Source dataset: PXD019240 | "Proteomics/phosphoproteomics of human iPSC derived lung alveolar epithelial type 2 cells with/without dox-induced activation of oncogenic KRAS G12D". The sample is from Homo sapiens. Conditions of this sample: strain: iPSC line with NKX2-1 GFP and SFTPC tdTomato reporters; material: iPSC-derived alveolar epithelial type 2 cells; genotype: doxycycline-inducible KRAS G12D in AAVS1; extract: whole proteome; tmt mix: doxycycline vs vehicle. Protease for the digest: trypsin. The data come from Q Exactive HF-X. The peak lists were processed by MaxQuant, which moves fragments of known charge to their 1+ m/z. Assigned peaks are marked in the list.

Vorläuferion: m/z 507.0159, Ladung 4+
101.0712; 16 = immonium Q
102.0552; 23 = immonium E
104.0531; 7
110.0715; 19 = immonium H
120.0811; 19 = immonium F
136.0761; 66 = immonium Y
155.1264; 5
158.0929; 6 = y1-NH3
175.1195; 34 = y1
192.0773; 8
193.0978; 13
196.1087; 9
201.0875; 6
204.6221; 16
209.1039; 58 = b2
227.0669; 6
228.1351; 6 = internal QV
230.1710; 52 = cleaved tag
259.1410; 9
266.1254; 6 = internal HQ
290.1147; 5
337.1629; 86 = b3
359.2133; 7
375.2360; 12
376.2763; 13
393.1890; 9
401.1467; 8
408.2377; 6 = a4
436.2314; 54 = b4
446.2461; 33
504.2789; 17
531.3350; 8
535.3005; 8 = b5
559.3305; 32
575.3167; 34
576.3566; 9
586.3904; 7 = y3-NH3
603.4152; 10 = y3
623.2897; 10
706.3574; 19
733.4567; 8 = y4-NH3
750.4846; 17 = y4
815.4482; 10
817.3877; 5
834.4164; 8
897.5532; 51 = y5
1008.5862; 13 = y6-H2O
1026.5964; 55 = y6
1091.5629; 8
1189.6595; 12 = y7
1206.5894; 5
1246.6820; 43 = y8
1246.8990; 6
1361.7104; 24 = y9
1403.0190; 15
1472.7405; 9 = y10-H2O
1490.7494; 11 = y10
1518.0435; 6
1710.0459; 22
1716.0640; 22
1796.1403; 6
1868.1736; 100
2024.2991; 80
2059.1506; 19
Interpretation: AHQVVEDGYEFFAK(tmt)R
Assignment confidence: very high, 99%
Other candidates: none
Modified residues: a TMT 6/10/11-plex tag on K14